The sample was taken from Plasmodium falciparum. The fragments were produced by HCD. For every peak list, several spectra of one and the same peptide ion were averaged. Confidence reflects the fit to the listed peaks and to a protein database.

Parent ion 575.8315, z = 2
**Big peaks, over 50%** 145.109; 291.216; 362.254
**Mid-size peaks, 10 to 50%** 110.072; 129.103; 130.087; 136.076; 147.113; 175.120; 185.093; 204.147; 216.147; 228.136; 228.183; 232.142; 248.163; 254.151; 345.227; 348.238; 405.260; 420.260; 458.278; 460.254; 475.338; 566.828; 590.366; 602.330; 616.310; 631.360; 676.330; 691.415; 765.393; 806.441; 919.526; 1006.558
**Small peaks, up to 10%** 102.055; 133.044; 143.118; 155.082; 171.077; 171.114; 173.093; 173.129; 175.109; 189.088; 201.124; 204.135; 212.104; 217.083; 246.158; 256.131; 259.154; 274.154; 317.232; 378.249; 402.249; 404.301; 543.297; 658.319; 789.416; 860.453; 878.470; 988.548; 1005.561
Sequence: (itraq4)-SIDTDIAK(itraq4), probability 99%
Formula: C44[13C]6H87N11[15N]2O17
Theoretical neutral mass: 1149.6485 Da
Intensity explained: 49%
Peak identities: 145.109 (tag ion), 189.088 (int(DT-28)), 204.147 (a1), 217.083 (int(DT)), 232.142 (b1), 291.216 (y1), 317.232 (a2), 345.227 (b2), 362.254 (y2), 460.254 (b3), 475.338 (y3), 543.297 (b4-18), 566.828 (parent-18^2+), 590.366 (y4), 658.319 (b5-18), 676.330 (b5), 691.415 (y5), 789.416 (b6), 806.441 (y6), 860.453 (b7), 919.526 (y7)